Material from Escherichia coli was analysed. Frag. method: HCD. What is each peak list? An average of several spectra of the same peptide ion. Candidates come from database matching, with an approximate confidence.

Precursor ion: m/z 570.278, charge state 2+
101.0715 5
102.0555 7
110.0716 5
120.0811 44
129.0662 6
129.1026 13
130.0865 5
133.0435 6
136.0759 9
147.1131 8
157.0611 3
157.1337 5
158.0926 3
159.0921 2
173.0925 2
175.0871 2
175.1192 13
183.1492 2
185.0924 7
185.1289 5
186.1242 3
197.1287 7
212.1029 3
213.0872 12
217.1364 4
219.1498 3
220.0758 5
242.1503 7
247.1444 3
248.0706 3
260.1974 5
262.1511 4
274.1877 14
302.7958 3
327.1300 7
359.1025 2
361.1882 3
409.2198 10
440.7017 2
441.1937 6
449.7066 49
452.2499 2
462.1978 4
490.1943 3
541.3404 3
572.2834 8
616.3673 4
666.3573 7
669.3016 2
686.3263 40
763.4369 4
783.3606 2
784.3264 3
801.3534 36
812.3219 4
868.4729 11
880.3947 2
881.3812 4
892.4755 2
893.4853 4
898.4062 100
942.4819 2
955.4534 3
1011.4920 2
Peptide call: GALPDNYFSR [almost certain]
Modified residues: none | Matched intensity: 70% | Bond coverage: 8 of 9 | Residues the ladder does not order: G1-A2
Peak identities: a2 (101.0715) | F immonium (120.0811) | b2 (129.0662) | Y immonium (136.0759) | int. AL-CO (157.1337) | y1-NH3 (158.0926) | y1 (175.1192) | int. PD-CO (185.0924) | int. AL (185.1289) | int. PD (213.0872) | b3 (242.1503) | y2 (262.1511) | int. PDN (327.1300) | y3 (409.2198) | y7-H2O^2 (440.7017) | y7-NH3^2 (441.1937) | y7^2 (449.7066) | int. PDNY (490.1943) | y4 (572.2834) | y5-NH3 (669.3016) | y5 (686.3263) | y6-NH3 (784.3264) | y6 (801.3534) | y7-H2O (880.3947) | y7-NH3 (881.3812) | y7 (898.4062) | y8 (1011.4920)